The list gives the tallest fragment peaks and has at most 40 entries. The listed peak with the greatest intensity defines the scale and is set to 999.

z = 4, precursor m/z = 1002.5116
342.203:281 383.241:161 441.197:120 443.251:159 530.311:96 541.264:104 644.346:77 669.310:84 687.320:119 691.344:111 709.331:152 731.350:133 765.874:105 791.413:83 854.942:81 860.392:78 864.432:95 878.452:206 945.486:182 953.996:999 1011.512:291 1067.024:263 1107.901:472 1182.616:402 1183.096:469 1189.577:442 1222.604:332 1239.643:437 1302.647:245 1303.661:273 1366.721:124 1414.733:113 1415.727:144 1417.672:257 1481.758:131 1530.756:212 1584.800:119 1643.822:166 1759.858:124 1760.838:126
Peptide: DLLTDEPFSRQDIITLQDPTNLDKFNVSNFFHVK
P(correct): 0.90
PTMs: none
Molecular formula: C181H276N46O57
Precursor mass error: +1.5 ppm
Share of listed intensity explained: 67%
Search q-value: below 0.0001
Species: Mus musculus
Measured neutral mass: 4006.017 Da
Fragment ions:
342.203 281 b3
383.241 161 y3
441.197 120 ?
443.251 159 b4
530.311 96 y4
541.264 104 int. PTNLD
644.346 77 ?
669.310 84 b6-H2O
687.320 119 b6
691.344 111 ?
709.331 152 b12^2+
731.350 133 int. PFSRQD
765.874 105 b13^2+
791.413 83 y6
854.942 81 y14^2+
860.392 78 ?
864.432 95 b15-NH3^2+
878.452 206 y7
945.486 182 y16-NH3^2+
953.996 999 y16^2+
1011.512 291 y17^2+
1067.024 263 y18-NH3^2+
1107.901 472 ?
1182.616 402 y20^2+
1183.096 469 ?
1189.577 442 ?
1222.604 332 y31^3+
1239.643 437 ?
1302.647 245 b11
1303.661 273 b11 M+1
1366.721 124 y11
1414.733 113 ?
1415.727 144 ?
1417.672 257 b12
1481.758 131 y12
1530.756 212 b13
1584.800 119 ?
1643.822 166 b14
1759.858 124 ?
1760.838 126 ?

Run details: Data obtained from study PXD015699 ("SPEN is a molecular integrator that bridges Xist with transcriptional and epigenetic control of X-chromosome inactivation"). Derived from Mus musculus. Sample conditions: material: nuclear extract; extract: GFP-trap immunoprecipitate. Protein cleavage by trypsin. Acquired on Q Exactive HF-X with HCD.